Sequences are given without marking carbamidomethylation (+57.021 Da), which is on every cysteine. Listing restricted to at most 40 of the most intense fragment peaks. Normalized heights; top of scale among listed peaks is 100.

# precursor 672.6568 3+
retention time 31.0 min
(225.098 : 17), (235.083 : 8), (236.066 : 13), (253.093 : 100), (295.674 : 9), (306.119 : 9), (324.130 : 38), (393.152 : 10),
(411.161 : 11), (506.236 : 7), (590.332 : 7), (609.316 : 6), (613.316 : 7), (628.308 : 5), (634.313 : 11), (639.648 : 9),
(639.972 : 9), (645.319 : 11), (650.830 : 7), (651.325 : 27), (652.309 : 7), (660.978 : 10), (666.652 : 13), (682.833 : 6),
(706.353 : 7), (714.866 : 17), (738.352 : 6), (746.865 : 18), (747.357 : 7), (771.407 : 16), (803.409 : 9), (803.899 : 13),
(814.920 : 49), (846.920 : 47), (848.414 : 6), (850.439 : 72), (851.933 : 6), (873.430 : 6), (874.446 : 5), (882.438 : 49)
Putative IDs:
- DHASIQM[Oxidation]NVAEVDRTTGR	0.90
Modified residues: oxidation on M7; Chemical formula: C80H134N28O31S; Precursor error: -0.2 ppm; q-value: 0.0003; Measured neutral mass: 2014.949 Da; Stretches of unproven order: N8-D13, R14-R18
Fragment matches:
- 225.098: a2+
- 235.083: b2-H2O+
- 253.093: b2+
- 295.674: y5++
- 306.119: b3-H2O+
- 324.130: b3+
- 393.152: b4-H2O+
- 411.161: b4+
- 506.236: b5-H2O+
- 590.332: y5+
- 609.316: y11++
- 634.313: y17+++
- 650.830: y12-CH4SO++
- 651.325: parent-CH4SO+++
- 652.309: b6+
- 666.652: parent-H2O+++
- 682.833: y12++
- 714.866: y13-CH4SO++
- 738.352: y13-NH3++
- 746.865: y13++
- 771.407: y14-CH4SO++
- 803.409: y14++
- 814.920: y15-CH4SO++
- 846.920: y15++
- 850.439: y16-CH4SO++
- 873.430: y16-H2O++
- 882.438: y16++

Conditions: This one is from Mus musculus. The protein sample was treated with trypsin for digestion. Instrument: Q Exactive HF; fragmentation: HCD.